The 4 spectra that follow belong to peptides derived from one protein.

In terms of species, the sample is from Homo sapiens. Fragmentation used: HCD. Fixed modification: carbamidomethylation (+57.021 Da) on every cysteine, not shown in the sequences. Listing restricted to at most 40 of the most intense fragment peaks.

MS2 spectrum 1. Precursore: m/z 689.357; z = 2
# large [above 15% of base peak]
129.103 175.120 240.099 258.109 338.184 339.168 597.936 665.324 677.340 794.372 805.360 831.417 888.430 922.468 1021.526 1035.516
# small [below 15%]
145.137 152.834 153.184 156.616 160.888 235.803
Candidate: EQVVKETPEYR
Probability correct: 99%
Explained peaks:
175.120  y1
338.184  y2
665.324  y5
794.372  y6
922.468  y7
1021.526  y8
258.109  b2
240.099  b2-H2O
339.168  b3-H2O

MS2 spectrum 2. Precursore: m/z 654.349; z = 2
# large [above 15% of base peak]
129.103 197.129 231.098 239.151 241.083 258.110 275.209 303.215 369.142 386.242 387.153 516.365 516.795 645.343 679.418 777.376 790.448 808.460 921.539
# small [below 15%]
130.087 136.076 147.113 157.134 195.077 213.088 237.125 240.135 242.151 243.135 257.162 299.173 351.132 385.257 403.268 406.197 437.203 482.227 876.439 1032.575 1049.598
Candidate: EEQIEYLQKK
Probability correct: 99%
Explained peaks:
147.113  y1
275.209  y2
403.268  y3
679.418  y5
808.460  y6
921.539  y7
1049.598  y8
387.153  b3
129.103  y1-H2O
130.087  y1-NH3
385.257  y3-H2O
386.242  y3-NH3
790.448  y6-H2O
1032.575  y8-NH3
516.795  y8-NH3++
241.083  b2-H2O
369.142  b3-H2O
482.227  b4-H2O
231.098  a2
645.343  p-H2O++
242.151  internal QI
243.135  internal IE
257.162  internal QK
258.110  internal EQ
406.197  internal IEY
136.076  imm Y

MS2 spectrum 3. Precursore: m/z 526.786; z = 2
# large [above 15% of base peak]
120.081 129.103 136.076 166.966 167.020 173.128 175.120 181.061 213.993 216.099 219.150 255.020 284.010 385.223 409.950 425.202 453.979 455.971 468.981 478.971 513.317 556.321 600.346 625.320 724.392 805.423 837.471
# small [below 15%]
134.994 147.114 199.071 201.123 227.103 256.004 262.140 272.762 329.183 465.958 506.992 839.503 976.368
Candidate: SQIVTVYDK
Probability correct: 99%
Explained peaks:
147.114  y1
262.140  y2
425.202  y3
625.320  y5
724.392  y6
837.471  y7
216.099  b2
329.183  b3
129.103  y1-H2O
199.071  b2-NH3
136.076  imm Y

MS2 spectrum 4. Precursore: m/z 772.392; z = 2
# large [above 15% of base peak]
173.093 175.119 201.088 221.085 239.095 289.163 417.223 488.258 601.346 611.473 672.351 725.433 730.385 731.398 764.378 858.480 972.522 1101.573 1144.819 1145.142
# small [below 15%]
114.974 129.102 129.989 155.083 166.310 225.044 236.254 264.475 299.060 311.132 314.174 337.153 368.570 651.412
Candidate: AELEENKELAQNR
Probability correct: 99%
Explained peaks:
175.119  y1
289.163  y2
417.223  y3
488.258  y4
601.346  y5
730.385  y6
858.480  y7
972.522  y8
1101.573  y9
672.351  y11++
201.088  b2
314.174  b3
173.093  a2

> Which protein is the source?
E3 ubiquitin-protein ligase BRE1A (RNF20, Q5VTR2).

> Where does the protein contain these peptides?
SQIVTVYDK (186-194), AELEENKELAQNR (330-342), EQVVKETPEYR (372-382), EEQIEYLQKK (708-717).

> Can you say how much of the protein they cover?
43 out of 975 residues (4%).